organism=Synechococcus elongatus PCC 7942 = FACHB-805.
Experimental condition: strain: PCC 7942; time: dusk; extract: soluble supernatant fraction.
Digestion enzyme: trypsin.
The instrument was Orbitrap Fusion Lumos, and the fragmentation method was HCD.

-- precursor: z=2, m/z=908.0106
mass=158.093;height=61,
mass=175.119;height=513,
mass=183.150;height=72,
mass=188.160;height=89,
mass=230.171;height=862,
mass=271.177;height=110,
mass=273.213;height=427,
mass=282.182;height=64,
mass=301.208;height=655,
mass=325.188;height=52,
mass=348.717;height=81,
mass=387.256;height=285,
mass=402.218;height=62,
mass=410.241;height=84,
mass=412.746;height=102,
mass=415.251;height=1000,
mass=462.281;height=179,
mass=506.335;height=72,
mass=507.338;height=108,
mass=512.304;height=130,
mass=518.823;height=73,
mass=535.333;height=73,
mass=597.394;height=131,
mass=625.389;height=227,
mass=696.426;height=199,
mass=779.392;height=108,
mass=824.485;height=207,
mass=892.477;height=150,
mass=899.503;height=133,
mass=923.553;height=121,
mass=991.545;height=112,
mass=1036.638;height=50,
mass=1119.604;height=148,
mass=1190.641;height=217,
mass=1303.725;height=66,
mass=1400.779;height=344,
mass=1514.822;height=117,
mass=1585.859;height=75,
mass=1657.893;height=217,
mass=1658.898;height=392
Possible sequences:
1. (+229.16)-ANPLAQVLSAAMMLR, very high, 99%
Modifications: a TMT 6/10/11-plex tag on the N-terminus | Molecular formula: C76[13C]4H140N21[15N]O21S2 | Monoisotopic mass: 1814.0109 Da | Explained intensity: 81% | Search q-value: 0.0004 | From protein: 3-isopropylmalate dehydrogenase (leuB, Q31N34) | Protein positions: 295-309 | Protein's organism: Synechococcus elongatus | Observed mass: 1814.007 Da | Order taken from the database: S9-L14
Annotation: 415.251 is b2, 230.171 is cleaved tag, 301.208 is b1, 175.119 is y1, 273.213 is a1, 1400.779 is y13, 387.256 is a2, 625.389 is b4, 1190.641 is y11, 824.485 is b6, 696.426 is b5, 892.477 is y8, 1119.604 is y10, 899.503 is precursor-NH3^2, 597.394 is a4, 512.304 is b3, 923.553 is b7, 1514.822 is y14, 991.545 is y9, 271.177 is y2-NH3, 779.392 is y7, 410.241 is internal-PLAQ, 1303.725 is y12, 282.182 is internal-PLA, 402.218 is y3-NH3, 158.093 is y1-NH3, 325.188 is internal-NPL, 1036.638 is b8